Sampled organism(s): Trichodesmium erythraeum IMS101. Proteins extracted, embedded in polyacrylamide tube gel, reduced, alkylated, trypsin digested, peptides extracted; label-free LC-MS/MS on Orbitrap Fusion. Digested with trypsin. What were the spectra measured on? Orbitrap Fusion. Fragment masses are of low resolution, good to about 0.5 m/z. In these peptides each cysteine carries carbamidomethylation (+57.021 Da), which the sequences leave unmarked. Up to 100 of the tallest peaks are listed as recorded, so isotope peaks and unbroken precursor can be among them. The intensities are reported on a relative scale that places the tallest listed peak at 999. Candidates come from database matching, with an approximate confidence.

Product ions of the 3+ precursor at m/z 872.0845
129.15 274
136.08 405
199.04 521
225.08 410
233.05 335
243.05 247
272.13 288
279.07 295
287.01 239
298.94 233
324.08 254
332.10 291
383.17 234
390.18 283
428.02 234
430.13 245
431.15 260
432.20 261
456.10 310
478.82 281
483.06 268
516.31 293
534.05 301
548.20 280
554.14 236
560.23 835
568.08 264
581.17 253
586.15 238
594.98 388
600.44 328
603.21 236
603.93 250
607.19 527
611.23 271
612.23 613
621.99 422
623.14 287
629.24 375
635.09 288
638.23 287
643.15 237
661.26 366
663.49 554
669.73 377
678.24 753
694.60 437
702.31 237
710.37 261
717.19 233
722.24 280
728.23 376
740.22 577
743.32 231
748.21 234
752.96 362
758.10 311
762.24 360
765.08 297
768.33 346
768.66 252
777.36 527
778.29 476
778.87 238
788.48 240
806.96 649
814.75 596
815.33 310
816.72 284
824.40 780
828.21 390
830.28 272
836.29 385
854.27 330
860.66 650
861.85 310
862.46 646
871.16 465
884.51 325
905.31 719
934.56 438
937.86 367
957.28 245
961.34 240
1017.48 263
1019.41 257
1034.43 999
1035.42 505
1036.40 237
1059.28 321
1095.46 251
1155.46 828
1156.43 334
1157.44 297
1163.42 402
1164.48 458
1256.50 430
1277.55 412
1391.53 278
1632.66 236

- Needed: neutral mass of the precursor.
  The expression (m/z − 1.00728) × 3 evaluates to 2613.232 Da.

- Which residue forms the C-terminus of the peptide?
  R = arginine.

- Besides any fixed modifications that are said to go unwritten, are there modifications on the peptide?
  No, there is none to report.

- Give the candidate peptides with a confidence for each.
  HSEEQENKLQDLEEQVATMVTR
Probability correct: 99%

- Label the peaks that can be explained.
  607.19 y5; 678.24 y6; 777.36 y7; 905.31 y8; 1034.43 y9; 1163.42 y10; 1391.53 y12; 1632.66 y14; 816.72 y14^2+; 937.86 y16^2+; 225.08 b2; 483.06 b4; 611.23 b5; 740.22 b6; 854.27 b7; 1095.46 b9; 548.20 b9^2+; 612.23 b10^2+; 669.73 b11^2+; 1017.48 y9-NH3; 722.24 b6-H2O; 1035.42 y9 isotope

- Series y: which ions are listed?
  y5, y6, y7, y8, y9, y10, y12, y14 and y16.

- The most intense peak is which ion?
  Peak m/z 1034.43 -> y9: the last 9 residues (EQVATMVTR), charge 1+.

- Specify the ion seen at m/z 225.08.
  m/z 225.08 corresponds to b2, i.e. the first 2 residues (HS), charge 1+.

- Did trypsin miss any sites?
  Yes, 1; the enzyme did not cut after K8.